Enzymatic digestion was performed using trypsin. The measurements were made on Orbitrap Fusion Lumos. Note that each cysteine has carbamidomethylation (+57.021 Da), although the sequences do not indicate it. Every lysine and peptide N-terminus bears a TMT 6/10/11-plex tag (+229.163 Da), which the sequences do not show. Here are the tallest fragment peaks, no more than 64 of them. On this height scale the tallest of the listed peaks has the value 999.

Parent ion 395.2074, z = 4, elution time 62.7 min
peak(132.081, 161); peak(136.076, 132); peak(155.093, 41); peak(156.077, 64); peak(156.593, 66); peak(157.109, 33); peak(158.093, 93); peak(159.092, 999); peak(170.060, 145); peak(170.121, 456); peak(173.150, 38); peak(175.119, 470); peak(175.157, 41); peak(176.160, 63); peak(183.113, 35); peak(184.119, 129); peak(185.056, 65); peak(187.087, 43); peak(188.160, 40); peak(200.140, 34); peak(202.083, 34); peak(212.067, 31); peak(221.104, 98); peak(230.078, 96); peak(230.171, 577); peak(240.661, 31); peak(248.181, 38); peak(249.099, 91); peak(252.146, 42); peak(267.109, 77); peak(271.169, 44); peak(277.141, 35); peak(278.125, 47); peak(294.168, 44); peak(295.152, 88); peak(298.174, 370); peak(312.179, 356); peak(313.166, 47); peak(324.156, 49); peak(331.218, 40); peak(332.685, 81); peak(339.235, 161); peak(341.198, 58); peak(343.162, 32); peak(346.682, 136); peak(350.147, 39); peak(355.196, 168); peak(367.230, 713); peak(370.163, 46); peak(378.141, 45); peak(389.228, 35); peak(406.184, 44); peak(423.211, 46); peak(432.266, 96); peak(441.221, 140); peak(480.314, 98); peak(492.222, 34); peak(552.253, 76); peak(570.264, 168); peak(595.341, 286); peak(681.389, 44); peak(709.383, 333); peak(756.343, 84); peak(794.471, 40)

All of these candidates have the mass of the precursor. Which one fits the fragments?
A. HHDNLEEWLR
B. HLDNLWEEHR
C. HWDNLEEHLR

B = HLDNLWEEHR. b and y ions matched in the spectrum: 3 for A, 14 for B and 3 for C.

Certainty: 99%
Matched peaks: immonium W 159.092, b1 367.230, whole tag 230.171, y1 175.119, b3²⁺ 298.174, y2 312.179, b4 709.383, b3 595.341, b4²⁺ 355.196, y4 570.264, a1 339.235, y3 441.221, b4-NH3²⁺ 346.682, b1²⁺ 184.119, b2 480.314, internal DN 230.078, y1-NH3 158.093, internal EH-H2O 249.099, y2-NH3 295.152, y5 756.343, internal EH 267.109, y4-H2O 552.253, y2²⁺ 156.593, y5-NH3²⁺ 370.163, y3-H2O 423.211, a4 681.389, y2-H2O 294.168, internal DN-CO 202.083, y1-H2O 157.109, internal LDN 343.162, b2²⁺ 240.661